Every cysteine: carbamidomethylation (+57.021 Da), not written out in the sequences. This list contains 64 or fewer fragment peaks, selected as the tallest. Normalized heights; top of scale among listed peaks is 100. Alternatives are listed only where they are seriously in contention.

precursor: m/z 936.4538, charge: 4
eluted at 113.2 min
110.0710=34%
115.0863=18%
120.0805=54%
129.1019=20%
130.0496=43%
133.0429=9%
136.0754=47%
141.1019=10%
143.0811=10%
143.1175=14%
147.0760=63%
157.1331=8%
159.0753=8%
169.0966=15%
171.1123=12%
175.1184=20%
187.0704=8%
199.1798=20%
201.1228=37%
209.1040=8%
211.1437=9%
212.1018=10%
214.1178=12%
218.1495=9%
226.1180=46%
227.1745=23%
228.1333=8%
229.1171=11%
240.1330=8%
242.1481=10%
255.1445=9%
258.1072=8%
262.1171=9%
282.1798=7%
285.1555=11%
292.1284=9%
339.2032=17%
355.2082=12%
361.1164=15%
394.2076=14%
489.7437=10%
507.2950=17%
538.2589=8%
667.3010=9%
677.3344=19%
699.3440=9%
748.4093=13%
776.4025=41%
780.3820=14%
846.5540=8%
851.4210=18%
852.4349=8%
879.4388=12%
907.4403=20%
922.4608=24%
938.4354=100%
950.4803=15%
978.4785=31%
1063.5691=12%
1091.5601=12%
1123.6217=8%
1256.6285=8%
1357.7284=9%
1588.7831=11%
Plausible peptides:
1. RFQSSAVMALQEACEAYLVGLFEDTNLCAIHAK	90%
Modifications: only the fixed ones
Chemical formula: C163H256N44O51S3
Calculated mass: 3741.7953 Da
Matched intensity: 37%
Backbone bonds with an ion: 8 of 32
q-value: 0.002
Protein match: Histone H3.1 (H3C1, P68431)
Protein positions: 84-116
Precursor neutral mass: 3741.786 Da
Order taken from the database: R1-A6, Q11-V19, G20-I30, A32-K33
Fragment assignments: y2 +AK (218.1495), y3 +H (355.2082), y14 (1588.7831), b6 (677.3344), b7 +V (776.4025), b8 +M (907.4403), b9 +A (978.4785), b9++ (489.7437), b10 +L (1091.5601), y1-H2O (129.1019), y2-NH3 (201.1228), a7 (748.4093), a9 (950.4803), a10 (1063.5691), internal EAC (361.1164), H immonium (110.0710), F immonium (120.0805), C(cam) immonium (133.0429), Y immonium (136.0754)

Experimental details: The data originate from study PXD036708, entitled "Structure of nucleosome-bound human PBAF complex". This one is from Homo sapiens. Enzyme: trypsin. Measured on Q Exactive (HCD).